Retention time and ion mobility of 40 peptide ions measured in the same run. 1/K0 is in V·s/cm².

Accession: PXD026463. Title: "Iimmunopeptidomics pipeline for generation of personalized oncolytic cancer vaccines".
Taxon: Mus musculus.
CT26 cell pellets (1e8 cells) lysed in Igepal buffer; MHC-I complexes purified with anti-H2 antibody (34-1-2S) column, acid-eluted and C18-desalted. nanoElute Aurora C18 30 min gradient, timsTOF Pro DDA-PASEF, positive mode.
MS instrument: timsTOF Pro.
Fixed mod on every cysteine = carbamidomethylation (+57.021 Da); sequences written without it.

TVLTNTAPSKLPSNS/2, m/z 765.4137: 15.3 min, 1/K0 1.051
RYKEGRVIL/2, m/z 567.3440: 10.1 min, 1/K0 0.940
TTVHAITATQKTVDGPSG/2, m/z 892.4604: 12.4 min, 1/K0 1.149
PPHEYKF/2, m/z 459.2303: 11.9 min, 1/K0 0.828
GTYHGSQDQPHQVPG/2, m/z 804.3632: 12.0 min, 1/K0 1.052
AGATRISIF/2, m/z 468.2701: 19.9 min, 1/K0 0.794
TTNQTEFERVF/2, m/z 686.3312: 19.7 min, 1/K0 0.978
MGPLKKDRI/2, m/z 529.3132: 9.6 min, 1/K0 0.902
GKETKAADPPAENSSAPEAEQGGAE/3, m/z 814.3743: 10.5 min, 1/K0 0.944
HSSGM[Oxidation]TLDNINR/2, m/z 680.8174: 9.9 min, 1/K0 0.981
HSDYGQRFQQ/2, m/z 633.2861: 9.5 min, 1/K0 0.947
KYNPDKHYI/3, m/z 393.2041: 9.1 min, 1/K0 0.772
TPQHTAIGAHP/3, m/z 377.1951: 9.0 min, 1/K0 0.787
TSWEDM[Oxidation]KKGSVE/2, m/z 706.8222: 10.2 min, 1/K0 1.024
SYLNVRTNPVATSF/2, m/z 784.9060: 21.5 min, 1/K0 1.060
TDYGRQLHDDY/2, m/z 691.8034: 12.6 min, 1/K0 0.991
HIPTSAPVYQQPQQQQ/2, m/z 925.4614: 14.5 min, 1/K0 1.122
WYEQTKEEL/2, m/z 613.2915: 15.9 min, 1/K0 0.936
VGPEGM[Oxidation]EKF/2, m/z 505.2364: 12.4 min, 1/K0 0.841
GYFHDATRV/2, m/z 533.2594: 12.1 min, 1/K0 0.894
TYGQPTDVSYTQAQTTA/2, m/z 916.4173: 17.0 min, 1/K0 1.137
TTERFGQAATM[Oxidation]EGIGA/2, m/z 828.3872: 15.3 min, 1/K0 1.062
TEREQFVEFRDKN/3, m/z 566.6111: 12.2 min, 1/K0 0.870
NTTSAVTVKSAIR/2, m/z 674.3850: 13.5 min, 1/K0 1.055
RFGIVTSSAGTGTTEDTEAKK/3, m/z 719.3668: 12.1 min, 1/K0 1.033
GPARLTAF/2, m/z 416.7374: 15.4 min, 1/K0 0.793
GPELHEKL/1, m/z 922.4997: 13.0 min, 1/K0 1.109
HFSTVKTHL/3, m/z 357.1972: 10.0 min, 1/K0 0.762
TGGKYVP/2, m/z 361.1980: 7.5 min, 1/K0 0.721
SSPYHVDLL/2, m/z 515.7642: 20.9 min, 1/K0 0.869
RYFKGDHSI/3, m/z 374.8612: 9.2 min, 1/K0 0.741
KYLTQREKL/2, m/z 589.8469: 8.8 min, 1/K0 0.956
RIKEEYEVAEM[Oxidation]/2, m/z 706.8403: 11.6 min, 1/K0 1.019
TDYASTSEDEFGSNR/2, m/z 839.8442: 14.6 min, 1/K0 1.075
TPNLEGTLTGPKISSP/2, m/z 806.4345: 20.3 min, 1/K0 1.062
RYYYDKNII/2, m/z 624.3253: 15.4 min, 1/K0 0.955
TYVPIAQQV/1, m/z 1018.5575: 20.9 min, 1/K0 0.939
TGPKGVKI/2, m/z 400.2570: 3.9 min, 1/K0 0.764
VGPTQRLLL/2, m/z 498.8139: 19.7 min, 1/K0 0.860
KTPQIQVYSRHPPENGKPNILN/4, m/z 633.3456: 14.2 min, 1/K0 0.938